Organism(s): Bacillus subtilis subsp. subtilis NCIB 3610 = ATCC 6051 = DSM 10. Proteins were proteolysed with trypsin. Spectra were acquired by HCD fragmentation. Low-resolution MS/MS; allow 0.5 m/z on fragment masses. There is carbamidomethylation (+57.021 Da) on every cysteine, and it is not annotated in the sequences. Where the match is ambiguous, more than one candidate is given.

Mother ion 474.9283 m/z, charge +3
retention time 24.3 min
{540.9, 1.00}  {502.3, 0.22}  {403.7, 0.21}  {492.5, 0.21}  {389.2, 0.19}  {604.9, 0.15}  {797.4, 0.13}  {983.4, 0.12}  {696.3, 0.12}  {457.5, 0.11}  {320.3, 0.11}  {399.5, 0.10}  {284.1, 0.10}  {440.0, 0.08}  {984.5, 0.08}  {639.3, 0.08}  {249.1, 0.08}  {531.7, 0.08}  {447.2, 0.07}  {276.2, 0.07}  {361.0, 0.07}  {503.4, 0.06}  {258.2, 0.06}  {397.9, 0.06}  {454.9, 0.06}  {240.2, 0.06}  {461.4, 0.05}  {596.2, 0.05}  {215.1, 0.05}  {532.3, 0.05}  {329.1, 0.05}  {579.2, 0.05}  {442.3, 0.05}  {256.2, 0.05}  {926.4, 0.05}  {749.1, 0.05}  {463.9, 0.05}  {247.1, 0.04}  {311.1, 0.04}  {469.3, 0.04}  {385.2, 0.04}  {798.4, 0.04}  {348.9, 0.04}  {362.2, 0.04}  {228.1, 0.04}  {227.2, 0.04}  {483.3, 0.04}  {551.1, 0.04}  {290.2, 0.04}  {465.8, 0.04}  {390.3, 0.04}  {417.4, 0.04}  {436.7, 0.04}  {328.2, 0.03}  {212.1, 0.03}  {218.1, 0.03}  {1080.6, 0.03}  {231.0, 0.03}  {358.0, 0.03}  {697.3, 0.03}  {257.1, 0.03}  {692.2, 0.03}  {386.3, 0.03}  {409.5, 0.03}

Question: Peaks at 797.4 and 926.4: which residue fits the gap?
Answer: The two peaks differ by 129.0; this matches glutamate (E), residue mass 129.0.

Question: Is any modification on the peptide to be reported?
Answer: None to report.

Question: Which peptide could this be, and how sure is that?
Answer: DVKPGETGHLLTR (99%)

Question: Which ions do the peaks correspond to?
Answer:
y2 276.2
y3 389.2
y4 502.3
y5 639.3
y5++ 320.3
y6 696.3
y7 797.4
y7++ 399.5
y8 926.4
y8++ 463.9
y9 983.4
y9++ 492.5
y10 1080.6
y10++ 540.9
y11++ 604.9
y11+++ 403.7
b2 215.1
y3 isotope 390.3
y4 isotope 503.4
y6 isotope 697.3
y7 isotope 798.4
y9 isotope 984.5